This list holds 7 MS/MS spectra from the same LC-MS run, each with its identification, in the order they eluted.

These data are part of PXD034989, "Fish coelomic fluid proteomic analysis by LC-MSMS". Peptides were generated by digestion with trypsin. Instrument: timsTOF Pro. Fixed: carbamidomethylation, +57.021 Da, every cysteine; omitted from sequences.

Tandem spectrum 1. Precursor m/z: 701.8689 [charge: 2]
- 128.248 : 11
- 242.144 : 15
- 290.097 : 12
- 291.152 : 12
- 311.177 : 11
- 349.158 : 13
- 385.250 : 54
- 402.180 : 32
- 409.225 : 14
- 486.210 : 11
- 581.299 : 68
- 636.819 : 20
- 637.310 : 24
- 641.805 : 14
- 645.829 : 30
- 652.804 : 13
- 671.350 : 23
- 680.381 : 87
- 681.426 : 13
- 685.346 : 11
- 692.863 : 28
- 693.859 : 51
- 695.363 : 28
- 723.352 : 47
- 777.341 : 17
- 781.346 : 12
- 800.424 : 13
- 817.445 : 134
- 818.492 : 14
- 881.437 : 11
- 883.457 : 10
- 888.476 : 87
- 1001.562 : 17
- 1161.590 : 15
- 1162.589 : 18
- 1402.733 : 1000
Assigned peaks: 385.250 is y3 | 402.180 is b3 | 409.225 is y7++ | 581.299 is y10++ | 636.819 is y11-NH3++ | 680.381 is y6 | 692.863 is prec-H2O++ | 695.363 is a6 | 723.352 is b6 | 817.445 is y7 | 888.476 is y8 | 1001.562 is y9 | 1161.590 is y10 | 1162.589 is y10 isotope | 1402.733 is prec
Possible peptides:
1) LQCLAHGTHPIR	0.99

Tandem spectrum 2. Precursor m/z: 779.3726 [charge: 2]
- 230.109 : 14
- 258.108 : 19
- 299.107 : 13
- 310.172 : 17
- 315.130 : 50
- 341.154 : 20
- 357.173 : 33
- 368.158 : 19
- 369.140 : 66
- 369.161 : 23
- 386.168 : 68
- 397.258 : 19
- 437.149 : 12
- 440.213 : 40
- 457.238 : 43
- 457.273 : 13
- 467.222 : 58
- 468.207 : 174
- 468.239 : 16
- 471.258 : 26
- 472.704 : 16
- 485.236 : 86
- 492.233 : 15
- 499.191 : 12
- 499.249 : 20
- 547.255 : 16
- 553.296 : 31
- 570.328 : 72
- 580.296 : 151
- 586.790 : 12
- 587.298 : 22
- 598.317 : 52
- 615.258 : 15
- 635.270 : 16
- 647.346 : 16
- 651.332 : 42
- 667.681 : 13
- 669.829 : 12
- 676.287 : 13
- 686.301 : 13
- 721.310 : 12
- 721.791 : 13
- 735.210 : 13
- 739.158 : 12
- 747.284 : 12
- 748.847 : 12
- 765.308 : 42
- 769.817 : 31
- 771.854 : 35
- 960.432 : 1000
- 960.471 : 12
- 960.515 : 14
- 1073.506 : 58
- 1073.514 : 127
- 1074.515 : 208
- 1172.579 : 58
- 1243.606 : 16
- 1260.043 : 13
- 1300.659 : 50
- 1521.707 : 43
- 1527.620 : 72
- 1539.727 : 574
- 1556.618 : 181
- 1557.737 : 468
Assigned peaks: 258.108 is b2 | 315.130 is b3 | 357.173 is internal-EGAV | 368.158 is b4-H2O | 369.140 is b4-NH3 | 386.168 is b4 | 457.238 is a5 | 467.222 is b5-H2O | 468.207 is b5-NH3 | 485.236 is b5 | 586.790 is y9++ | 598.317 is b6 | 635.270 is y4 | 747.284 is y5-NH3 | 960.432 is y7 | 1073.514 is y8 | 1172.579 is y9 | 1243.606 is y10 | 1300.659 is y11 | 1557.737 is prec
Possible peptides:
1) QEGAVIPVECHYR	0.99

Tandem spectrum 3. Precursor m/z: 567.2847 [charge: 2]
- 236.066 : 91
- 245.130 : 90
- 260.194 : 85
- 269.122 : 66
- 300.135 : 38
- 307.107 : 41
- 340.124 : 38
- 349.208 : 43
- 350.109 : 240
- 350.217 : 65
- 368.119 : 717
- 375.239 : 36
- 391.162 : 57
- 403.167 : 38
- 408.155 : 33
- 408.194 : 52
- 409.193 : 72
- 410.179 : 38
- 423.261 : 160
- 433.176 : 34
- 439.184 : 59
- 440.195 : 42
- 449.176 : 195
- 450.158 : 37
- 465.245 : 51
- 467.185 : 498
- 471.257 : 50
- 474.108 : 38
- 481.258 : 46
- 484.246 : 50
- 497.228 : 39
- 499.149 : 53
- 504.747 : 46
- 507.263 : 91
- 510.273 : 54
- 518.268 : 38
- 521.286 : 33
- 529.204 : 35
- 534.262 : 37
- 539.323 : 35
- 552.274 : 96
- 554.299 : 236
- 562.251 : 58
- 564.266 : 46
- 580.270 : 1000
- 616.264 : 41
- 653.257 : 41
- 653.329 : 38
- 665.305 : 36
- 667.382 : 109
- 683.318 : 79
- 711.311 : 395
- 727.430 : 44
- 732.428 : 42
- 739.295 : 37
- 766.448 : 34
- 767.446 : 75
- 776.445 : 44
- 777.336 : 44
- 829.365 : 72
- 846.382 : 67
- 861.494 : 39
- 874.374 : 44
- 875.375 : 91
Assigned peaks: 245.130 is internal-IM | 260.194 is y2 | 340.124 is a3 | 350.109 is b3-H2O | 350.217 is internal-HVI | 368.119 is b3 | 408.194 is internal-IMY | 423.261 is y3 | 449.176 is b4-H2O | 465.245 is internal-DHVI | 467.185 is b4 | 481.258 is internal-HVIM | 507.263 is internal-VIMY | 552.274 is a5 | 554.299 is y4 | 580.270 is b5 | 667.382 is y5 | 683.318 is a6 | 711.311 is b6 | 766.448 is y6 | 846.382 is a7 | 874.374 is b7
Possible peptides:
1) DDHVIMYLK	0.99

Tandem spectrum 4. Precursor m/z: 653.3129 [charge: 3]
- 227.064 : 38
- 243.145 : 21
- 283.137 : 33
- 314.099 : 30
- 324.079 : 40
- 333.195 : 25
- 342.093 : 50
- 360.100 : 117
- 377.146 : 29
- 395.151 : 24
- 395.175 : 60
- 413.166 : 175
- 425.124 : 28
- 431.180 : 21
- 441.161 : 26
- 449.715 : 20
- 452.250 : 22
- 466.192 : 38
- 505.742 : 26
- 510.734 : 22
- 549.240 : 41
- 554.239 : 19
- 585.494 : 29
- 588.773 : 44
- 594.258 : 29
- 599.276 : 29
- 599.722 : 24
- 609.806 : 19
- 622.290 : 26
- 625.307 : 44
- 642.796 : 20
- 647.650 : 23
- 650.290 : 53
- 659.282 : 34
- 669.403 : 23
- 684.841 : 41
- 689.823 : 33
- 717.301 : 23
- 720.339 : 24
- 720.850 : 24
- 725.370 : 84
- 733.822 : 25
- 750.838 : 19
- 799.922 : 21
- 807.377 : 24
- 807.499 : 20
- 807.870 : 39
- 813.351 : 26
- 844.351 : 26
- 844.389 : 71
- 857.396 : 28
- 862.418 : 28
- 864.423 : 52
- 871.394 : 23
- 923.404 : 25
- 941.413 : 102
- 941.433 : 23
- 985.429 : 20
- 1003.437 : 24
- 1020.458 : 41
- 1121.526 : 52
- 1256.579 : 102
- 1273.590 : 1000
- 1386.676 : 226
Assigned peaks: 227.064 is b2-H2O | 283.137 is internal-PGQ | 333.195 is y2 | 342.093 is b3-H2O | 360.100 is b3 | 441.161 is b4-H2O | 549.240 is internal-PGQEH | 554.239 is b5-H2O | 588.773 is y9++ | 647.650 is prec-NH3+++ | 650.290 is internal-PGQEHT | 684.841 is y11-H2O++ | 725.370 is y5 | 799.922 is y13++ | 862.418 is y6 | 1256.579 is y10-NH3 | 1273.590 is y10 | 1386.676 is y11
Possible peptides:
1) EDDVILPGQEHTYQWK	0.90

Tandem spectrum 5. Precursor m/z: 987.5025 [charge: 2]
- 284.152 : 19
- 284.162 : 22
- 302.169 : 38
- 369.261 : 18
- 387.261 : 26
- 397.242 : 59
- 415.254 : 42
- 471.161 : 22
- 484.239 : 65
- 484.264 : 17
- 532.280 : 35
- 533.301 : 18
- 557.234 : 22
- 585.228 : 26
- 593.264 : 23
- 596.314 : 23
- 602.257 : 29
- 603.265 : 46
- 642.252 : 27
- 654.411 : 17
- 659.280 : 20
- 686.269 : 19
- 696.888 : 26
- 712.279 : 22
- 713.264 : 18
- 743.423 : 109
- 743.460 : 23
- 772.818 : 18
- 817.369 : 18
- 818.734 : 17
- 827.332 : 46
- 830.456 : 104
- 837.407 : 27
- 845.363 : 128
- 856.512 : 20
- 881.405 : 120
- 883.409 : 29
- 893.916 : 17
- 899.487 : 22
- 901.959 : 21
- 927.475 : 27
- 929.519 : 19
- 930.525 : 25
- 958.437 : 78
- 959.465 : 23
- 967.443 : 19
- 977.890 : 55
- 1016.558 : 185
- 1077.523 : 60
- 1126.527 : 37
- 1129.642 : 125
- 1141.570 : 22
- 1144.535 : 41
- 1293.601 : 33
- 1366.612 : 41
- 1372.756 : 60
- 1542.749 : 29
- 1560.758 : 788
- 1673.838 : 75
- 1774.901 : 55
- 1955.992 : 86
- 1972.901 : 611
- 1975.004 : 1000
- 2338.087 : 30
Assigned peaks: 484.239 is internal-PETGV | 585.228 is b6-NH3 | 602.257 is b6 | 642.252 is b7-NH3 | 659.280 is b7 | 743.423 is y7 | 827.332 is b8-H2O | 830.456 is y8 | 845.363 is b8 | 929.519 is y9 | 958.437 is b9 | 1016.558 is y10 | 1126.527 is b11-H2O | 1129.642 is y11 | 1144.535 is b11 | 1372.756 is y13
Possible peptides:
1) MGNDLAGWLSVSPETGVIK	0.90
Probably mixed in: SLTLPGLTDPVPMYEDVK [z=2] - 302.169 is b3 | 415.254 is b4 | 881.405 is y7 | 1077.523 is y9 | 1293.601 is y11 | 1560.758 is y14 | 1673.838 is y15

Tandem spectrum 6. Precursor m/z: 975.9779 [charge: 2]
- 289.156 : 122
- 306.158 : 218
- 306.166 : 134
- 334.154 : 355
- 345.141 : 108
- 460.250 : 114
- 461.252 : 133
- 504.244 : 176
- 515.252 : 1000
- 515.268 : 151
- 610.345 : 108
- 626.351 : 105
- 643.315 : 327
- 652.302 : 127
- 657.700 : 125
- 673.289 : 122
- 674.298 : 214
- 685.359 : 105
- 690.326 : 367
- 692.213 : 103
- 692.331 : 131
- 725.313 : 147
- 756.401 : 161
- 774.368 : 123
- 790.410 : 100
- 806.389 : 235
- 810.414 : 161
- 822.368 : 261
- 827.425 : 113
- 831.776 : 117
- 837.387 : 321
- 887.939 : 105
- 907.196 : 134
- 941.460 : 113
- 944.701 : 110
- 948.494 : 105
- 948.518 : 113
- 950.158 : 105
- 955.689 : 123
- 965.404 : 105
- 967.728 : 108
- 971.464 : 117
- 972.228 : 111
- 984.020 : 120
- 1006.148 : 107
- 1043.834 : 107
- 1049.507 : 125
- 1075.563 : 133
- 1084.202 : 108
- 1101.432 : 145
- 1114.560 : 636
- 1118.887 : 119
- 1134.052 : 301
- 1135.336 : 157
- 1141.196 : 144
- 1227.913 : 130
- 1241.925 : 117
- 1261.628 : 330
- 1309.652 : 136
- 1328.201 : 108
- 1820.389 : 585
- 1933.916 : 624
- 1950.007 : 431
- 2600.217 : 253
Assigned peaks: 306.158 is a2 | 334.154 is b2 | 504.244 is internal-FINE | 515.252 is y5 | 643.315 is y6 | 673.289 is b5-NH3 | 690.326 is b5 | 756.401 is y7 | 837.387 is b6 | 1114.560 is y10 | 1261.628 is y11
Possible peptides:
1) WFINEFPNFIQPEGGR	0.90

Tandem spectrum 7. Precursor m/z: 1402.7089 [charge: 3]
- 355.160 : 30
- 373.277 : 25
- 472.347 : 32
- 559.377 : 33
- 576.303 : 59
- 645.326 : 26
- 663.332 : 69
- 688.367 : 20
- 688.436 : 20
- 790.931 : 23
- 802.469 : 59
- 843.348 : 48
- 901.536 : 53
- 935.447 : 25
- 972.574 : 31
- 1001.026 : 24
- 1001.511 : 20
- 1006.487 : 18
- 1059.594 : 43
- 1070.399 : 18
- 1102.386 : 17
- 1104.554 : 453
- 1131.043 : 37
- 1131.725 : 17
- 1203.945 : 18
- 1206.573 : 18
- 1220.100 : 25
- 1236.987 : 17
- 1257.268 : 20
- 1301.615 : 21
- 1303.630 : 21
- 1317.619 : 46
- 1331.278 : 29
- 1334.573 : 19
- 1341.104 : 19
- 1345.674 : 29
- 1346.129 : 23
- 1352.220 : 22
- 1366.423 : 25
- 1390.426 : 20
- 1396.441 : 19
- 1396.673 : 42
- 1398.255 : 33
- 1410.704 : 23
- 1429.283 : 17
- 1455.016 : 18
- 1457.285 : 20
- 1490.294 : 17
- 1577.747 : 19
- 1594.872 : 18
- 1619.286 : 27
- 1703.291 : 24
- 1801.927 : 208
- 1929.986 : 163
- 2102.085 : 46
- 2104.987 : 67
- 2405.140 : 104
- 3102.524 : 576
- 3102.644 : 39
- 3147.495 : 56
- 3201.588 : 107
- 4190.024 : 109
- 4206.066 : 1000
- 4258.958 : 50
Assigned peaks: 355.160 is internal-QPE | 373.277 is y3 | 472.347 is y4 | 559.377 is y5 | 576.303 is b5 | 645.326 is b6-H2O | 663.332 is b6 | 688.367 is y13++ | 802.469 is y7 | 901.536 is y8 | 972.574 is y9 | 1001.026 is y19++ | 1059.594 is y10 | 1104.554 is b11 | 1345.674 is y25++ | 1396.673 is prec-H2O+++ | 1801.927 is y17 | 1929.986 is y18 | 2102.085 is y20 | 2104.987 is b20 | 2405.140 is b23 | 3102.524 is y29 | 3147.495 is b30 | 3201.588 is y30 | 4206.066 is prec
Possible peptides:
1) VSLEFSPSSAVPGEETIM[Oxidation]QVTAQPESLCGVSAVDQSVLIK	0.90